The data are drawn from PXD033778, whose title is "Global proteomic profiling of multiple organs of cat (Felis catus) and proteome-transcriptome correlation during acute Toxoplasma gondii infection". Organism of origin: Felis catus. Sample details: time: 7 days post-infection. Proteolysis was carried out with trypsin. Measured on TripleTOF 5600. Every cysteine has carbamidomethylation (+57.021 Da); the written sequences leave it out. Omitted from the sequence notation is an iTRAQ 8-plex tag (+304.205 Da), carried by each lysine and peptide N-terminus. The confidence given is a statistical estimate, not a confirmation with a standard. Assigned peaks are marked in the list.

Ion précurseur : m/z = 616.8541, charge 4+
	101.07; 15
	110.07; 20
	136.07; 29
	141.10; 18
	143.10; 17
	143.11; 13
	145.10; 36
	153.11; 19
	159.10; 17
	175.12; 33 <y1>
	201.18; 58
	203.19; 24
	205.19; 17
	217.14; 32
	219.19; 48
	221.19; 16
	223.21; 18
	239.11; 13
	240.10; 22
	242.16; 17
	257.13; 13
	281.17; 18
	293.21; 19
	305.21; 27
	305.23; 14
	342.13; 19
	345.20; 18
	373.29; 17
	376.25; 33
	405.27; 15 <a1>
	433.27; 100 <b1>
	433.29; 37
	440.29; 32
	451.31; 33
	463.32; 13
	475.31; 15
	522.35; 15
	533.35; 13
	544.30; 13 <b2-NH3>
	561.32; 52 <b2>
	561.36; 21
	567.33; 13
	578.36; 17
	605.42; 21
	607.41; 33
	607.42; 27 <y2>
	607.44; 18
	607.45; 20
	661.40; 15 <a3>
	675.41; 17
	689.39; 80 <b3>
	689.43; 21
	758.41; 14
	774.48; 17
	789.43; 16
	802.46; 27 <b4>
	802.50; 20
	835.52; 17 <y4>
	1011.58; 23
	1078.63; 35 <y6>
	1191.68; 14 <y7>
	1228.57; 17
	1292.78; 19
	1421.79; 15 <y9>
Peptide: QQQLLQETLNELDKR
P(correct): 99%
Chemical formula: C92[13C]14H182N30[15N]2O34
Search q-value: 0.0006
Species: Felis catus
Precursor neutral mass: 2463.387 Da